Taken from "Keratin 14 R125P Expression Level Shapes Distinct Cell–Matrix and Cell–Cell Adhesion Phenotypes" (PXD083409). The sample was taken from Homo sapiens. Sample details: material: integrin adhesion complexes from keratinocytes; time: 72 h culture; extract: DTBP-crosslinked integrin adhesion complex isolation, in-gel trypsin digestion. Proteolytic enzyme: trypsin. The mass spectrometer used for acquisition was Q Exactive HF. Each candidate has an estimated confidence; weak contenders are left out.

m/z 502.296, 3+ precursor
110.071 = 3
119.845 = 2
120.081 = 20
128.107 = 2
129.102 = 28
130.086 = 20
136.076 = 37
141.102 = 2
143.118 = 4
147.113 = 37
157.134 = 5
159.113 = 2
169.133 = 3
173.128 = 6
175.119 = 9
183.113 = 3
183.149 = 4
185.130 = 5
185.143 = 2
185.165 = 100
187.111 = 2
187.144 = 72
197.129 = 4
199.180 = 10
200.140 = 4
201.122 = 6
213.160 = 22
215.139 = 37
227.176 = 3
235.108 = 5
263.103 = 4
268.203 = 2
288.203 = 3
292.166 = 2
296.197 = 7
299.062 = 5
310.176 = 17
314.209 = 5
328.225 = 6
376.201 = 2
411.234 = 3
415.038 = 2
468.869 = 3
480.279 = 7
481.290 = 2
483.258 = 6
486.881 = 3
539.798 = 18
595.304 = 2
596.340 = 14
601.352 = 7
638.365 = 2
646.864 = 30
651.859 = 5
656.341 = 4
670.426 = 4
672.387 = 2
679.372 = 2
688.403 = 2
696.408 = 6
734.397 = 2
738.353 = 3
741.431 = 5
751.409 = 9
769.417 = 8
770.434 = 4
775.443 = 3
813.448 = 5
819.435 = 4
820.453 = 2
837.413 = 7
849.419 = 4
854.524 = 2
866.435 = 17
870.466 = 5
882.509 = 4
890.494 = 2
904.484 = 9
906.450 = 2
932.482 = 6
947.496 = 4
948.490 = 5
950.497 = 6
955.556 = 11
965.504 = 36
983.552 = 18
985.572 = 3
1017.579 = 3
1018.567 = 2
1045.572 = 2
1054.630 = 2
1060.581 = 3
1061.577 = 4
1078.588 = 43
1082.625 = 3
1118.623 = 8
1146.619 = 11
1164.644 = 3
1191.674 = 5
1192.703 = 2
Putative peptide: LVTLLVDRDGLYK, probability 99%
Elemental formula: C69H117N17O20; Monoisotopic mass: 1503.8661 Da; Matched intensity: 69%; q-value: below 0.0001; Protein: UPF0450 protein C17orf58 (C17orf58, Q2M2W7); Protein positions: 230-242; Taxon: Homo sapiens; Observed mass: 1503.866 Da; Order not fixed by the main ion series: L1-V2
Annotated peaks:
147.113	y1
310.176	y2
480.279	y4
595.304	y5
751.409	y6
866.435	y7
965.504	y8
483.258	y8 2+
1078.588	y9
539.798	y9 2+
1191.674	y10
596.340	y10 2+
646.864	y11 2+
213.160	b2
314.209	b3
1082.625	b10
129.102	y1-H2O
130.086	y1-NH3
292.166	y2-H2O
947.496	y8-H2O
1060.581	y9-H2O
296.197	b3-H2O
185.165	a2
1054.630	a10
173.128	internal-VT-CO
183.113	internal-VT-H2O
187.144	internal-TL-CO
197.129	internal-TL-H2O
199.180	internal-LL-CO
201.122	internal-VT
215.139	internal-TL
227.176	internal-LL
328.225	internal-TLL
136.076	Imm-Y
1061.577	y9-H2O isotope